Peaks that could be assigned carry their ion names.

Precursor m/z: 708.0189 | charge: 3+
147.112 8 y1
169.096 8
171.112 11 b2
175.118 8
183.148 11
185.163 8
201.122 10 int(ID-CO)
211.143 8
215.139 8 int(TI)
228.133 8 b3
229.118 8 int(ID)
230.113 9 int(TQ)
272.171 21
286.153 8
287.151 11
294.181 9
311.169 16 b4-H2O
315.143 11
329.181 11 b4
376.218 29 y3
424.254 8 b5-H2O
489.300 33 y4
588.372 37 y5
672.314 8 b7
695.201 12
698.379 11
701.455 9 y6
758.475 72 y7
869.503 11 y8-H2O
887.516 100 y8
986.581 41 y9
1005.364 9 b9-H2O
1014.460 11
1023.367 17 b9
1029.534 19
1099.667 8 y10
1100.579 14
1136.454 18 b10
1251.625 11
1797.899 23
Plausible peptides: {"LGGTIDDC[Cysteinyl]ELVEGLVLTQK": 0.85}
PTMs: cysteinylation on C8
Elemental formula: C89H152N22O33S2
Monoisotopic mass: 2121.0334 Da
Explained intensity: 71%
Bonds covered: 13 of 18
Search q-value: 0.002
Organism: Homo sapiens

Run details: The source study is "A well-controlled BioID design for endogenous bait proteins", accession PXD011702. The sample derives from Homo sapiens. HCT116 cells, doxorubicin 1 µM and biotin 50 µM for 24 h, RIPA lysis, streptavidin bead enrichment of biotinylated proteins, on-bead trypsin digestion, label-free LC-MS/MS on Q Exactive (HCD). Recorded for this sample: strain: HCT116; material: cells; treatment: doxorubicin and biotin; dose: doxorubicin 1 µM; biotin 50 µM; time: 24 h; medium: McCoy's 5A with dialyzed FBS; extract: streptavidin enrichment of biotinylated proteins. Proteolysis was carried out with trypsin. Instrument used: Q Exactive. Fragments with a clear isotope pattern were recalculated as singly charged ions.